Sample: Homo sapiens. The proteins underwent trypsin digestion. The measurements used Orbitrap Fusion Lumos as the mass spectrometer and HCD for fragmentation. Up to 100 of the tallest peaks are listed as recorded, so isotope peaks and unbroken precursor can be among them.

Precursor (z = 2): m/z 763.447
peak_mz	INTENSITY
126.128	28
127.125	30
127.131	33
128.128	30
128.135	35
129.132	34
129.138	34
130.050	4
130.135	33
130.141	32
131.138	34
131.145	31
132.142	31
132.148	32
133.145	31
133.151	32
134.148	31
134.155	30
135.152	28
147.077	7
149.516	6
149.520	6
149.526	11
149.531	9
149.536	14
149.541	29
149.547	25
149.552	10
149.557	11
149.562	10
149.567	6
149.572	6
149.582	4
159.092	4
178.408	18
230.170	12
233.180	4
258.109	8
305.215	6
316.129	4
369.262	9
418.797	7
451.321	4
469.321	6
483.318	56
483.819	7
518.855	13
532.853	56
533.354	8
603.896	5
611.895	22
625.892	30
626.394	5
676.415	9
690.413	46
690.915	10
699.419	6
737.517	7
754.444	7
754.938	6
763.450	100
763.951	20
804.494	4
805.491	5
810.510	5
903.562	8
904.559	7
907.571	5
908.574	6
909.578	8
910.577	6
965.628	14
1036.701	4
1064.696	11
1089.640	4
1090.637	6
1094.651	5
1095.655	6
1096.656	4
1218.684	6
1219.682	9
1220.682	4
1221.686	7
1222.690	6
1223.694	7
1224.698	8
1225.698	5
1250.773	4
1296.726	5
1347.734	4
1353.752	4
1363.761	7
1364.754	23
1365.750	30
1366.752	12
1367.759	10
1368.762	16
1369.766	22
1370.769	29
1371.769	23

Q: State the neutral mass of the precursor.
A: The m/z less the proton mass (1.00728), all multiplied by 2, is 1524.879 Da.

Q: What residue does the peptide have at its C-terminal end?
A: Glutamine, symbol Q.

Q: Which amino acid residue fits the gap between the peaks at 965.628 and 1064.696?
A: Observed difference: 99.068. Matching residue: valine (V). Residue mass: 99.068.

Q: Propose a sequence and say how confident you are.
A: (tmtpro)-K(tmtpro)VEVWEQ (almost certain)

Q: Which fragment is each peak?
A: 126.128 is tag reporter, 127.125 is tag reporter, 127.131 is tag reporter, 128.128 is tag reporter, 128.135 is tag reporter, 129.132 is tag reporter, 129.138 is tag reporter, 130.135 is tag reporter, 130.141 is tag reporter, 131.138 is tag reporter, 131.145 is tag reporter, 132.142 is tag reporter, 132.148 is tag reporter, 133.145 is tag reporter, 133.151 is tag reporter, 134.148 is tag reporter, 134.155 is tag reporter, 135.152 is tag reporter, 147.077 is y1, 159.092 is imm. W, 258.109 is y2-H2O, 305.215 is tag ion, 532.853 is b4++, 533.354 is b4++ isotope, 625.892 is b5++, 626.394 is b5++ isotope, 690.413 is b6++, 690.915 is b6++ isotope, 737.517 is b1, 754.444 is precursor-H2O++, 763.450 is precursor++, 763.951 is precursor++ isotope, 965.628 is b3, 1036.701 is a4, 1064.696 is b4, 1250.773 is b5

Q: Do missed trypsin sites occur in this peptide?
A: Number missed: 1, directly after K1.

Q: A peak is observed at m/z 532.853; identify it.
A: m/z 532.853 is due to b4++, that is, the first 4 residues (KVEV), charge 2+.

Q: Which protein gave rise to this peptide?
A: Splicing factor YJU2 (YJU2, Q9BW85), residues 243 to 249.